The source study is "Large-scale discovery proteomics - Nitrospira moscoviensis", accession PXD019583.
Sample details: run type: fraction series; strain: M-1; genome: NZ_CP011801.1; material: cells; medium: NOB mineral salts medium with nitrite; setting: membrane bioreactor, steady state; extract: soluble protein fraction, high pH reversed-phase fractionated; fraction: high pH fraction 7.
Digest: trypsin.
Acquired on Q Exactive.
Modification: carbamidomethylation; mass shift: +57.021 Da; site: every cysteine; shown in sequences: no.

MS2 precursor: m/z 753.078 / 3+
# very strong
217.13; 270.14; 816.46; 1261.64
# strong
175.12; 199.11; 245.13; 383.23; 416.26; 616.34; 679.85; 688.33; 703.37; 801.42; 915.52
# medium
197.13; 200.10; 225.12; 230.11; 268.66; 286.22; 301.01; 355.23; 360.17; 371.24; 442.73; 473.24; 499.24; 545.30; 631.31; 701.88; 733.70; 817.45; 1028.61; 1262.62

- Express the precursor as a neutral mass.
  2256.212 Da, found by subtracting 1.00728 from the m/z and multiplying the difference by 3.

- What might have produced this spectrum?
  QM[Oxidation]LLDALTQAQLVLSAEGLAR - 0.99

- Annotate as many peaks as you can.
  y8	816.46
y9	915.52
y1	175.12
y7	703.37
y6	616.34
b6	688.33
y4	416.26
b7	801.42
y10	1028.61
y5	545.30

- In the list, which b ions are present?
  b6 and b7.

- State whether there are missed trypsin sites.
  Zero missed sites.